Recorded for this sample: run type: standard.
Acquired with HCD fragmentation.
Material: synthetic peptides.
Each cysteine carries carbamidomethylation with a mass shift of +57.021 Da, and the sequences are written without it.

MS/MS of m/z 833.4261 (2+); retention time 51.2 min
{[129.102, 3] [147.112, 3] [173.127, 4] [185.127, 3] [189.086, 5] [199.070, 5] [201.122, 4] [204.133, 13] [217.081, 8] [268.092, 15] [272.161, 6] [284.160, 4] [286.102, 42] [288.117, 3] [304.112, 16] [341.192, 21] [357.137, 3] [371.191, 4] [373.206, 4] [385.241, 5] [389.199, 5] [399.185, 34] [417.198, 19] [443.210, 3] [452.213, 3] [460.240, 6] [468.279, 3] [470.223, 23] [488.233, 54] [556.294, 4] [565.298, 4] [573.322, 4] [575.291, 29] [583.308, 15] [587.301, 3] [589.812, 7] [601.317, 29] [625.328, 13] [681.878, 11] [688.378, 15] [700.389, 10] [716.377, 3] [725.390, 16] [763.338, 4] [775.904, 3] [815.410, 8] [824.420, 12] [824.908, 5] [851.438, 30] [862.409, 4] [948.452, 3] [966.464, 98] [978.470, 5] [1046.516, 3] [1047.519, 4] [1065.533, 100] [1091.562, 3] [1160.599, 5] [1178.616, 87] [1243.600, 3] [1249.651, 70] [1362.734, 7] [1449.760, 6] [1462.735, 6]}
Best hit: DTSLALVDYISFHGK (0.99)
Modified residues: none
Elemental formula: C76H116N18O24
Calculated mass: 1664.8410 Da
Error: -2.0 ppm
Bonds covered: 13 of 14
Residues whose order the peaks leave open: S11-F12
Ion assignments: [(147.112, "y1"), (204.133, "y2"), (341.192, "y3"), (575.291, "y5"), (688.378, "y6"), (851.438, "y7"), (966.464, "y8"), (1065.533, "y9"), (589.812, "y10^2+"), (1249.651, "y11"), (625.328, "y11^2+"), (1362.734, "y12"), (681.878, "y12^2+"), (1449.760, "y13"), (725.390, "y13^2+"), (775.904, "y14^2+"), (217.081, "b2"), (304.112, "b3"), (417.198, "b4"), (488.233, "b5"), (601.317, "b6"), (700.389, "b7"), (815.410, "b8"), (978.470, "b9"), (1091.562, "b10"), (129.102, "y1-18"), (948.452, "y8-18"), (1047.519, "y9-18"), (716.377, "y13-18^2+"), (199.070, "b2-18"), (286.102, "b3-18"), (399.185, "b4-18"), (470.223, "b5-18"), (583.308, "b6-18"), (189.086, "a2"), (389.199, "a4"), (460.240, "a5"), (573.322, "a6"), (824.420, "parent-18^2+"), (824.908, "parent-17^2+"), (173.127, "internal SL-28"), (185.127, "internal LA"), (201.122, "internal SL"), (272.161, "internal SLA"), (373.206, "internal TSLA"), (385.241, "internal SLAL")]